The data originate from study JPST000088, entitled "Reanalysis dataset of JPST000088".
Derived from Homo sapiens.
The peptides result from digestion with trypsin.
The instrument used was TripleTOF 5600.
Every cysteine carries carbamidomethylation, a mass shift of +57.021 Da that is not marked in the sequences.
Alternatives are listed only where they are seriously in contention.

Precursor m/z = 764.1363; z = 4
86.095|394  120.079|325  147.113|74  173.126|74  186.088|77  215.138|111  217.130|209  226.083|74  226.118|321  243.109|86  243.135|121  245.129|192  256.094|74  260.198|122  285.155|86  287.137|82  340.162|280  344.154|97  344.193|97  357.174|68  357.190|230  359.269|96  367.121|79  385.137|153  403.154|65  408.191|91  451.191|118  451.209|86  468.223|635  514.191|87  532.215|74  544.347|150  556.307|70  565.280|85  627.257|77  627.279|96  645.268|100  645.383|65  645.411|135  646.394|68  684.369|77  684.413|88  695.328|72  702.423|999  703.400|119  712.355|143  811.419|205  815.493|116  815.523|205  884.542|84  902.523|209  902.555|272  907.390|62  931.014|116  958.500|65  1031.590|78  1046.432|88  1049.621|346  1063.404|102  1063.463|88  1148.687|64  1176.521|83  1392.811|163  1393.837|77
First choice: LEDGTEFDSSLPQNQPFVFSLGTGQVIK (probable, 90%)
PTMs: none | Monoisotopic mass: 3052.5029 Da | Share of listed intensity explained: 49% | Cleavages seen: 12 of 27 | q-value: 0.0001 | Taxon: Homo sapiens | Precursor neutral mass: 3052.516 Da | Residues the ladder does not order: L1-E2, D3-E6, F7-Q15, P16-F17, V18-F19, G24-Q25
Peaks accounted for: 147.113 is y(1) +K, 260.198 is y(2) +I, 359.269 is y(3) +V, 544.347 is y(5) +GQ, 645.383 is y(6) +T, 702.423 is y(7) +G, 815.493 is y(8) +L, 902.523 is y(9) +S, 1148.687 is y(11) +VF, 1392.811 is y(13) +PF, 243.135 is b(2) +LE, 645.268 is b(6), 684.413 is y(7)-H2O, 1031.590 is y(10)-H2O, 627.257 is b(6)-H2O, 1063.404 is b(10)-H2O, 1176.521 is b(11)-H2O, 215.138 is a(2), 285.155 is GQV internal, 287.137 is TGQ internal, 340.162 is PQN internal, 468.223 is PQNQ internal, 86.095 is imm. L/I, 120.079 is imm. F